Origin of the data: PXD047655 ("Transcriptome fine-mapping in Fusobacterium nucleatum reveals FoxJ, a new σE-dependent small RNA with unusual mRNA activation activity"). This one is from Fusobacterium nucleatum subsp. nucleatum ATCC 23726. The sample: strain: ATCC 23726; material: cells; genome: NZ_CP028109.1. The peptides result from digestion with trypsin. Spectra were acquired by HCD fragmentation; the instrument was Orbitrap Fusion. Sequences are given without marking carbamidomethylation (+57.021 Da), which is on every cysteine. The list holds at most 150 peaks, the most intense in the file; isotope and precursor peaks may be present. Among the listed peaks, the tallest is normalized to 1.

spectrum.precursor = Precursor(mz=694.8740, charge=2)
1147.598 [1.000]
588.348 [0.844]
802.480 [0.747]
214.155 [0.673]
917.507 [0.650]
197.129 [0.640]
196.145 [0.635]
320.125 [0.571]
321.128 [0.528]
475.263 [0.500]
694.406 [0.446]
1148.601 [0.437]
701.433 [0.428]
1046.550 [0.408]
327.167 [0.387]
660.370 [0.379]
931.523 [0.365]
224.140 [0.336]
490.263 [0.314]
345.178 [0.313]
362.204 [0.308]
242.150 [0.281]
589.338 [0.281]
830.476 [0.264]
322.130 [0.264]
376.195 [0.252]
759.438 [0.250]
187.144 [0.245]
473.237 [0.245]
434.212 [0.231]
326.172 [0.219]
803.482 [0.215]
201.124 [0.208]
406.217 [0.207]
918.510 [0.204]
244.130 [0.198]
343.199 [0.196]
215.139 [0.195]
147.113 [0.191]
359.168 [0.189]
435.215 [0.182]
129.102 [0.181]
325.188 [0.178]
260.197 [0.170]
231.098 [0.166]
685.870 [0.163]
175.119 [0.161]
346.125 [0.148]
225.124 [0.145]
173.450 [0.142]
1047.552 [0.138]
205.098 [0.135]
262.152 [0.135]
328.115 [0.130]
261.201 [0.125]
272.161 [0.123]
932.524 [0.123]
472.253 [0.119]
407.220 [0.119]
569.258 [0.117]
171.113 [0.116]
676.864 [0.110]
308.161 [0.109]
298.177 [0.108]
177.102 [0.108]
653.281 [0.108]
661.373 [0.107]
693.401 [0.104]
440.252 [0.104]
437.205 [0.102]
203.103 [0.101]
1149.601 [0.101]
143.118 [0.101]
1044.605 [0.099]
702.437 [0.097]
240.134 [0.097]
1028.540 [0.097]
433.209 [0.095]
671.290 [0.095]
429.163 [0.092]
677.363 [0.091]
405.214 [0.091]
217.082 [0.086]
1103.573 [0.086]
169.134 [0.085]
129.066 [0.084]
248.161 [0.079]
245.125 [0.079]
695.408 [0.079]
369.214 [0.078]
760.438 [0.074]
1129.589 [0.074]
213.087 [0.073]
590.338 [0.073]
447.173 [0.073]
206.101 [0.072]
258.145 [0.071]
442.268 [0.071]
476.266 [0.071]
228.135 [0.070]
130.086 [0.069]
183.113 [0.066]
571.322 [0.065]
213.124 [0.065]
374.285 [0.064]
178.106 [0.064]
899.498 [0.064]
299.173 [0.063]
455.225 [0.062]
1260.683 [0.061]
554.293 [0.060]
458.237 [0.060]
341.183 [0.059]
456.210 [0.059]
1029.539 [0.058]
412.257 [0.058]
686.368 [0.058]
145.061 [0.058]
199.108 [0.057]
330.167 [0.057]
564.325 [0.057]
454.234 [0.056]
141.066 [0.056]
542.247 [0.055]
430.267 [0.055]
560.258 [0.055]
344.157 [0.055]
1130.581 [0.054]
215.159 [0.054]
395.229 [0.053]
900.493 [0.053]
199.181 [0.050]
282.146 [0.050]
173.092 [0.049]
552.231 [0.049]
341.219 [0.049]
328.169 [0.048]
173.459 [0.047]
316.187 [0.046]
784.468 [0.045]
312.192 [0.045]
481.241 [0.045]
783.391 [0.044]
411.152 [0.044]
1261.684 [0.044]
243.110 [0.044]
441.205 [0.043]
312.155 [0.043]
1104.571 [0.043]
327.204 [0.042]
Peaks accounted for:
- y1, 175.119
- y2, 262.152
- y3, 376.195
- y4, 475.263
- y5, 588.348
- y6, 701.433
- y7, 802.480
- y8, 917.507
- y9, 1046.550
- y10, 1147.598
- y11, 1260.683
- b2, 242.150
- b3, 343.199
- y2-NH3, 245.125
- y3-NH3, 359.168
- y4-NH3, 458.237
- y5-NH3, 571.322
- y7-H2O, 784.468
- y8-H2O, 899.498
- y9-H2O, 1028.540
- y10-H2O, 1129.589
- b2-H2O, 224.140
- b2-NH3, 225.124
- b3-H2O, 325.188
- b3-NH3, 326.172
- b4-H2O, 454.234
- b5-H2O, 569.258
- b6-NH3, 671.290
- b7-H2O, 783.391
- a2, 214.155
- parent-H2O 2+, 685.870
- LT-CO internal, 187.144
- LT-H2O internal, 197.129
- TE-CO internal, 203.103
- TE-H2O internal, 213.087
- LT internal, 215.139
- DT internal, 217.082
- TE internal, 231.098
- DTI-H2O internal, 312.155
- IVN internal, 327.204
- TED-H2O internal, 328.115
- DTI internal, 330.167
- TED internal, 346.125
- TEDT internal, 447.173
- a2 isotope, 215.159
- y4 isotope, 476.266
- parent-H2O 2+ isotope, 686.368
- y6 isotope, 702.437
- y7 isotope, 803.482
- y8 isotope, 918.510
- y9-H2O isotope, 1029.539
- y9 isotope, 1047.552
- y10 isotope, 1148.601
- y10 2nd isotope, 1149.601
- y11 isotope, 1261.684
Best match: QLTEDTIIVNSR (confidence 99%)
PTMs: none | Calculated monoisotopic mass: 1387.7307 Da | Cleavages seen: 11 of 11 | From protein: Glucosamine-6-phosphate deaminase (nagB, Q8REG1) | Location: 160-171 | Protein's organism: Fusobacterium nucleatum | Order not fixed by the main ion series: none
Probably co-isolated: SGVTLTAVAVQNTK, 2+, precursor 694.89. Ions: b2 145.061, y1 147.113, b3 244.130, y2 248.161, b4 345.178, y3 362.204, y4 490.263, y6 660.370, y7 759.438, y8 830.476, y9 931.523, y10 1044.605